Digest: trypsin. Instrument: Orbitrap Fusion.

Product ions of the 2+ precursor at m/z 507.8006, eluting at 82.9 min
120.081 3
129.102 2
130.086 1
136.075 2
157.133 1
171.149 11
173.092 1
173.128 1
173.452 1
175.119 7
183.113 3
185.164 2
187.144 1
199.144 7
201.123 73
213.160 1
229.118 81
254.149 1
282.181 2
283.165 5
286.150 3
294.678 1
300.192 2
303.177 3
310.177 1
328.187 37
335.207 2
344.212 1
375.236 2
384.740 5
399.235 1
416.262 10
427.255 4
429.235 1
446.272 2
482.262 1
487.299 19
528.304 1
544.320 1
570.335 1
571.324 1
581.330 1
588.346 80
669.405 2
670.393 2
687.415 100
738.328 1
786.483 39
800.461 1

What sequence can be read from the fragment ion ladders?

The precursor ion (m/z 507.8006, charge 2+) has a neutral mass of 1013.587 Da.

y series read C-terminus first; origin at water plus a proton (19.018):
y1 175.119: +156.101 = R
y2 303.177: +128.058 = Q
y3 416.262: +113.085 = L/I
y4 487.299: +71.037 = A
y5 588.346: +101.047 = T
y6 687.415: +99.069 = V
y7 786.483: +99.068 = V
Last y ion to whole peptide (MH+): 228.11 = a gap (could be D + L/I, or E + V, or M + P, in either order)

b-ion series, N-terminus onward, starting at 1.007 (a proton):
b2 229.118: +228.111 = a gap (could be D + L/I, or E + V, or M + P, in either order)
b3 328.187: +99.069 = V
b4 427.255: +99.068 = V
b5 528.304: +101.049 = T

These singly charged ions give only part of the sequence: {228.111}VVTALQR. L is written for L/I.

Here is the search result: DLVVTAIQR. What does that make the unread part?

228.111 = DL (calculated 228.111)
The whole peptide comes to 1013.587 Da, against 1013.587 measured.

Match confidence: very strong, 99%
Explained peaks: 175.119 y1, 303.177 y2, 416.262 y3, 487.299 y4, 588.346 y5, 294.678 y5^2, 687.415 y6, 344.212 y6^2, 786.483 y7, 229.118 b2, 328.187 b3, 427.255 b4, 528.304 b5, 286.150 y2-NH3, 399.235 y3-NH3, 570.335 y5-H2O, 571.324 y5-NH3, 669.405 y6-H2O, 670.393 y6-NH3, 335.207 y6-H2O^2, 384.740 y7-H2O^2, 310.177 b3-H2O, 581.330 b6-H2O, 201.123 a2, 300.192 a3, 171.149 internal-VV-CO, 173.092 internal-TA, 185.164 internal-LV-CO, 199.144 internal-VV, 213.160 internal-LV